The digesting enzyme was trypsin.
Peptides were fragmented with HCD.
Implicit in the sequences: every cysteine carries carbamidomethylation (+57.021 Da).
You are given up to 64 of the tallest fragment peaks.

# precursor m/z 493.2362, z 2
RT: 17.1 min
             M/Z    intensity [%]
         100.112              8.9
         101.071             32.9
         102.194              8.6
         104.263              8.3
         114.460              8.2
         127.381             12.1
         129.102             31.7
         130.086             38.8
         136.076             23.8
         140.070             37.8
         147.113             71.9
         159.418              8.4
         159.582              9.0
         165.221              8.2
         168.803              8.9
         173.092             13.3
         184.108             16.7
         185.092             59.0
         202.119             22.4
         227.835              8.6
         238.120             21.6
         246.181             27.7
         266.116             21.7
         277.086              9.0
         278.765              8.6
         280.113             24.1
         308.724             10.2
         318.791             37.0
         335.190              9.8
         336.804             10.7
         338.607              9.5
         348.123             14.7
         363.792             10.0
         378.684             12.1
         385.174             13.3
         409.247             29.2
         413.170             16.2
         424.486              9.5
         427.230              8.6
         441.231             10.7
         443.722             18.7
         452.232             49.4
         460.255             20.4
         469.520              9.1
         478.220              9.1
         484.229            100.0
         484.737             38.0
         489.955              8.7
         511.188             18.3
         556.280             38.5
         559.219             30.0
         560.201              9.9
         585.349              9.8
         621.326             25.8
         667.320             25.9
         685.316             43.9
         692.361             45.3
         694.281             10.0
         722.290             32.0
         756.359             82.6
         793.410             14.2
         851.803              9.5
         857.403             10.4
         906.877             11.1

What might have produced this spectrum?
QTAEM(+15.99)YVK
P(correct): 0.99

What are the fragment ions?
101.07: a1
129.10: y1-H2O
130.09: y1-NH3
136.08: immonium Y
147.11: y1
173.09: internal TA
202.12: a2
246.18: y2
277.09: internal EM(+15.99)
348.12: internal AEM(+15.99)
378.68: y6++
409.25: y3
413.17: b4-NH3
484.23: precursor-H2O++
511.19: internal AEM(+15.99)Y
556.28: y4
559.22: b5-H2O
560.20: b5-NH3
621.33: y5-CH4SO
685.32: y5
692.36: y6-CH4SO
756.36: y6
793.41: y7-CH4SO
857.40: y7

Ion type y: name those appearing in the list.
y1, y2, y3, y4, y5, y6 and y7.

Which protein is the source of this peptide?
Nesprin-1 (SYNE1, Q8NF91), residues 565 to 572.